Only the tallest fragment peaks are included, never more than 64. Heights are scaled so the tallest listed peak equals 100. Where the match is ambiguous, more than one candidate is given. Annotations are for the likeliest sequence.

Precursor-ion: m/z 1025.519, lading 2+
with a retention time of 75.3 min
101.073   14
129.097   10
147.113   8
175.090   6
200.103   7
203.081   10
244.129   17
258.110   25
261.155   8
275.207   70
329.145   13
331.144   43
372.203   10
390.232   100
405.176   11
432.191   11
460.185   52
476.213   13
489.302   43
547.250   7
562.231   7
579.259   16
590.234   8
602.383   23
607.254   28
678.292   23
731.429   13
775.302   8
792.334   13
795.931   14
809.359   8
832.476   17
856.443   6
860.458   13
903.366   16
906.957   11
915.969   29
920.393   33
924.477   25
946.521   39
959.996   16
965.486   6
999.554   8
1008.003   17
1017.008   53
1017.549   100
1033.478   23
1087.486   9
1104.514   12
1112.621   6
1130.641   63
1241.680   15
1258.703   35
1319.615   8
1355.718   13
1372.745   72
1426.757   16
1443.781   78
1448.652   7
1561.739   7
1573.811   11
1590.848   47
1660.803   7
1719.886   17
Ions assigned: 147.113 y1 | 275.207 y2 | 390.232 y3 | 489.302 y4 | 602.383 y5 | 731.429 y6 | 832.476 y7 | 946.521 y8 | 1017.549 y9 | 1130.641 y10 | 1258.703 y11 | 1372.745 y12 | 1443.781 y13 | 1590.848 y14 | 795.931 y14^2 | 1719.886 y15 | 860.458 y15^2 | 924.477 y16^2 | 959.996 y17^2 | 331.144 b3 | 460.185 b4 | 607.254 b5 | 678.292 b6 | 792.334 b7 | 920.393 b8 | 1033.478 b9 | 1104.514 b10 | 1319.615 b12 | 1448.652 b13 | 1561.739 b14 | 1660.803 b15 | 999.554 y9-H2O | 1112.621 y10-H2O | 1241.680 y11-NH3 | 1355.718 y12-NH3 | 1426.757 y13-NH3 | 1573.811 y14-NH3 | 915.969 y16-NH3^2 | 590.234 b5-NH3 | 775.302 b7-NH3 | 903.366 b8-NH3 | 1087.486 b10-NH3 | 175.090 a2 | 432.191 a4 | 579.259 a5 | 1017.008 prec-NH3^2 | 200.103 int(AQ) | 244.129 int(N(deam)K) | 258.110 int(QE) | 329.145 int(AQE) | 405.176 int(QEF) | 476.213 int(AQEF)
Candidate sequences:
1) MAQEFANQLANTEIVN(deam)KK	99%
Share of listed intensity explained: 92%
Measured neutral mass: 2049.023 Da
Residues whose order the peaks leave open: none

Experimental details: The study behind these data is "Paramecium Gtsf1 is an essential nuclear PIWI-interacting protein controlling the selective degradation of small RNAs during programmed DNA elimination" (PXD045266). The analysed material came from Paramecium triaurelia. Recorded for this sample: strain: 51; material: whole cells; time: about 1.5 h before onset of autogamy; extract: anti-FLAG immunoprecipitation. The protein sample was treated with trypsin for digestion. Acquisition was done on LTQ Orbitrap Elite.